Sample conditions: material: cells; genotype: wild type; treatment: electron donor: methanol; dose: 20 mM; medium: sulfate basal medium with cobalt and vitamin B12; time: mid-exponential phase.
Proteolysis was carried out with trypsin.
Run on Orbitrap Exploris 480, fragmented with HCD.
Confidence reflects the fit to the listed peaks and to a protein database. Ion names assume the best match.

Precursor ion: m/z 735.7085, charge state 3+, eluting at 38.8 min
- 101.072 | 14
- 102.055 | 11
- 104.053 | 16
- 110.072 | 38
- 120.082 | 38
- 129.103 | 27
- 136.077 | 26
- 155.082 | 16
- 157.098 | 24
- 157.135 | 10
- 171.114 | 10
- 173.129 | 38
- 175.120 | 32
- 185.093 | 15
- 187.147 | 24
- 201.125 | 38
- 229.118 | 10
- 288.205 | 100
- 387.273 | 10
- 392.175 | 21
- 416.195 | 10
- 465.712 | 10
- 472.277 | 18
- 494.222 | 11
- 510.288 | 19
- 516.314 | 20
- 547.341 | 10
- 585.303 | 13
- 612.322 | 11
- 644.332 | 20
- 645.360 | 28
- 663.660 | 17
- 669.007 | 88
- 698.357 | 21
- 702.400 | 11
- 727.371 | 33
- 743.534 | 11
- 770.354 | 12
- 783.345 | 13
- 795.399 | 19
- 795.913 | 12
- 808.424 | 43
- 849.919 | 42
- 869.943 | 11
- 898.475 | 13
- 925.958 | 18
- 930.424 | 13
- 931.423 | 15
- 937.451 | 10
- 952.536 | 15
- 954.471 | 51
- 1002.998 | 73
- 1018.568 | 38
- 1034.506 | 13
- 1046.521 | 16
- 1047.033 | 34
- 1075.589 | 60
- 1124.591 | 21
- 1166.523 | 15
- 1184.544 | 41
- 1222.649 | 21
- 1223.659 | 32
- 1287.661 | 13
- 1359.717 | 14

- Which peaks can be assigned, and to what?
  - y1 +R, 175.120
- y2 +L, 288.205
- y3 +V, 387.273
- y4 +E, 516.314
- y5 +E, 645.360
- y6 +Y, 808.424
- y8 +PI, 1018.568
- y9 +G, 1075.589
- y10 +F, 1222.649
- y11 +H, 1359.717
- y13^2 +TE, 795.399
- y15^2 +NF, 925.958
- y16^2 +G, 954.471
- y17^2 +P, 1002.998
- y17^3, 669.007
- y18^2 +S, 1046.521
- b2 +IS, 201.125
- a2, 173.129
- int PG, 155.082
- int SP-CO, 157.098
- int SP, 185.093
- int EV, 229.118
- int PGNF, 416.195
- imm. E, 102.055
- imm. H, 110.072
- imm. F, 120.082
- imm. Y, 136.077
- y10 13C, 1223.659

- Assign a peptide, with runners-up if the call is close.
  #1 ISPGNFTEHFGPIYEEVLR (confidence 99%)